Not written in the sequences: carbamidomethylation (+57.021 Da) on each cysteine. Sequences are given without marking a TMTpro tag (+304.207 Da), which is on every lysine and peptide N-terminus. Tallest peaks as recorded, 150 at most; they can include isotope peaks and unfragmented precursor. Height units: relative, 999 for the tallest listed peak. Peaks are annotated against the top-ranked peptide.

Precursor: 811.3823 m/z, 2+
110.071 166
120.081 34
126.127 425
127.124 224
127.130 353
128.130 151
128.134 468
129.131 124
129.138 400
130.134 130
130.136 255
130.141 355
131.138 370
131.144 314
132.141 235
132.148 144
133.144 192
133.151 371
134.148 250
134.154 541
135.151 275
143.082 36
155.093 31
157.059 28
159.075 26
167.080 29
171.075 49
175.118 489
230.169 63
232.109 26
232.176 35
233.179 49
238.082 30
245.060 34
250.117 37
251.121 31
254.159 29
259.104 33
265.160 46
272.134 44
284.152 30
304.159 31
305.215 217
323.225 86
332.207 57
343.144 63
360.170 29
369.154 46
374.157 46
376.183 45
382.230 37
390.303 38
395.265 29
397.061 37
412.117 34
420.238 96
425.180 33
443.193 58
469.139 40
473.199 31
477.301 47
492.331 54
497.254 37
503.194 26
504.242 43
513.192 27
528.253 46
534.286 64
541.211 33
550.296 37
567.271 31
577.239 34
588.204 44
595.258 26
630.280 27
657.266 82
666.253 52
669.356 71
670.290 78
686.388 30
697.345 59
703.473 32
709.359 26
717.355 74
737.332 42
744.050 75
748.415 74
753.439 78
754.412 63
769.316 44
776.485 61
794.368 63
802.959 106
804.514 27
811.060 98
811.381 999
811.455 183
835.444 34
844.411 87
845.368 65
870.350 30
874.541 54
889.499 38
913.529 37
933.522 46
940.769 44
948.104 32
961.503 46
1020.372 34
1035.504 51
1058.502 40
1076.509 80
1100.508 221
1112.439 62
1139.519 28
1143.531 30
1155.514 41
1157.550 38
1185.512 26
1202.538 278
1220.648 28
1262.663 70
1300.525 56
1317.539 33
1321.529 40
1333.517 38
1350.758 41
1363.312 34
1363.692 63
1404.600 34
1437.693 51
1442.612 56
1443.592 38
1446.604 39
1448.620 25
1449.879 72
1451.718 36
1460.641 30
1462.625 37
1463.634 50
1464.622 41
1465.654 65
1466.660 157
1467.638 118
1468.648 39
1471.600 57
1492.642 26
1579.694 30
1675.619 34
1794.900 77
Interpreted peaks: 120.081: imm. F; 126.127: reporter; 127.124: reporter; 127.130: reporter; 128.130: reporter; 128.134: reporter; 129.131: reporter; 129.138: reporter; 130.134: reporter; 130.136: reporter; 130.141: reporter; 131.138: reporter; 131.144: reporter; 132.141: reporter; 132.148: reporter; 133.144: reporter; 133.151: reporter; 134.148: reporter; 134.154: reporter; 135.151: reporter; 175.118: y_1; 304.159: y_2; 305.215: intact tag; 420.238: b_1; 425.180: int. NYF; 473.199: int. TQNE; 528.253: y_4-18; 534.286: b_2; 630.280: y_5-17; 669.356: a_3; 697.345: b_3; 811.381: precursor^2+; 844.411: b_4; 1058.502: b_6-18; 1076.509: b_6; 1185.512: y_9-17; 1202.538: y_9
Hits:
  DNYFMTQNER - secure, 99%
Mods: only the fixed ones
Calculated monoisotopic mass: 1620.7527 Da
Precursor error: -1.6 ppm
Backbone bonds with an ion: 7 of 9
Protein: Peroxisomal acyl-coenzyme A oxidase 2 (ACOX2, Q99424)
Protein's organism: Homo sapiens
Order not shown by the fragments: M5-T6, Q7-N8

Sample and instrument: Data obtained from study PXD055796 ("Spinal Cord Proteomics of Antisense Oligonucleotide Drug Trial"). Sample organism: Homo sapiens. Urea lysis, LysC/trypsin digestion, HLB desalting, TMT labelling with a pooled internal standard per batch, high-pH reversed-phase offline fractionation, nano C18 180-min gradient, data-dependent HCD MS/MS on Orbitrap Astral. Sample conditions: run type: fraction series; material: spinal cord tissue; extract: high-pH reversed-phase peptide fraction; fraction: 58. Enzyme used for proteolysis: trypsin. Instrument: Orbitrap Astral, HCD.